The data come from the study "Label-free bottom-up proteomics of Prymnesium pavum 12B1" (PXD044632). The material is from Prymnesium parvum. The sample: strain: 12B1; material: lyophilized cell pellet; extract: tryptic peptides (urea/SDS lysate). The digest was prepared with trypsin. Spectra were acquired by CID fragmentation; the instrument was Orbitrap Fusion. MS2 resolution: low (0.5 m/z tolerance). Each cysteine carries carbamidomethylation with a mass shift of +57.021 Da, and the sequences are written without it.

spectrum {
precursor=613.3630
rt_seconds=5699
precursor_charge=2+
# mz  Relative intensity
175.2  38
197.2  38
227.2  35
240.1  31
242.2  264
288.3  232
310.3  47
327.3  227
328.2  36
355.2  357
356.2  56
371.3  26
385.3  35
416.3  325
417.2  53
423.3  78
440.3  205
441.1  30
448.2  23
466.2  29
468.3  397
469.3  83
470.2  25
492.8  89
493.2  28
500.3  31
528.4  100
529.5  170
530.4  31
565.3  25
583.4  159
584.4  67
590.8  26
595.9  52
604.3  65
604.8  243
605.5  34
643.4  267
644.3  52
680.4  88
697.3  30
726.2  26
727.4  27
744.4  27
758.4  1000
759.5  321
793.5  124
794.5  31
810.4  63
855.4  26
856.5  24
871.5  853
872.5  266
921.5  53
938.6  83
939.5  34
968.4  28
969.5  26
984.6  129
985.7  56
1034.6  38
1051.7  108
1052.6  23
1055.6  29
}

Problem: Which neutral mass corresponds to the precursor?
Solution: First m/z − 1.00728, then × 2: 1224.711 Da.

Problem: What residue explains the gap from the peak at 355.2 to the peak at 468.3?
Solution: They sit 113.1 apart, and that matches leucine or isoleucine (L/I) (residue mass 113.1).

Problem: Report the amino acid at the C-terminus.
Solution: R = arginine.

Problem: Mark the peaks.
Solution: 175.2 = y1 | 242.2 = b3 | 288.3 = y2 | 327.3 = a4 | 355.2 = b4 | 356.2 = b4 iso1 | 416.3 = y3 | 417.2 = y3 iso1 | 440.3 = a5 | 468.3 = b5 | 469.3 = b5 iso1 | 492.8 = y8^2 | 528.4 = y9^2 | 529.5 = y4 | 530.4 = y4 iso1 | 565.3 = b6-H2O | 583.4 = b6 | 584.4 = b6 iso1 | 643.4 = y5 | 644.3 = y5 iso1 | 680.4 = b7-NH3 | 697.3 = b7 | 758.4 = y6 | 759.5 = y6 iso1 | 793.5 = b8-NH3 | 794.5 = b8-NH3 iso1 | 810.4 = b8 | 871.5 = y7 | 872.5 = y7 iso1 | 921.5 = b9-NH3 | 938.6 = b9 | 939.5 = b9 iso1 | 984.6 = y8 | 985.7 = y8 iso1 | 1034.6 = b10-NH3 | 1051.7 = b10 | 1052.6 = b10 iso1 | 1055.6 = y9

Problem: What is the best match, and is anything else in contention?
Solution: LGALLDNLQLR
Confidence in the match: 99%